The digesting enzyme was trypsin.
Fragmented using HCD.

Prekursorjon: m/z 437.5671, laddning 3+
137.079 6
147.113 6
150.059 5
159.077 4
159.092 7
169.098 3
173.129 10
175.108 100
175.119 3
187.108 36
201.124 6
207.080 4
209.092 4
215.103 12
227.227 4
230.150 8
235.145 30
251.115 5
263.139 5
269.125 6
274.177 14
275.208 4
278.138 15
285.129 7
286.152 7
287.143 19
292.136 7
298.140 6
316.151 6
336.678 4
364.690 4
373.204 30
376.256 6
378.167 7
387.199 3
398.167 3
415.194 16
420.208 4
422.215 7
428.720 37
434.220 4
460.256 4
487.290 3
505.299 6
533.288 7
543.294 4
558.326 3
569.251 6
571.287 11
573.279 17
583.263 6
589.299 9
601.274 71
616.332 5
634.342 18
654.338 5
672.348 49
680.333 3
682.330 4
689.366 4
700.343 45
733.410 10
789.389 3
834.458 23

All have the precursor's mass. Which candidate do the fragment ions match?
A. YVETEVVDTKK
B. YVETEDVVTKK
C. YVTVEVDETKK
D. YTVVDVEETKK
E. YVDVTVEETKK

E

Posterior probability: 99%
Explained peaks:
147.113  y(1)
275.208  y(2)
376.256  y(3)
505.299  y(4)
634.342  y(5)
733.410  y(6)
834.458  y(7)
263.139  b(2)
378.167  b(3)
487.290  y(4)-H2O
616.332  y(5)-H2O
235.145  a(2)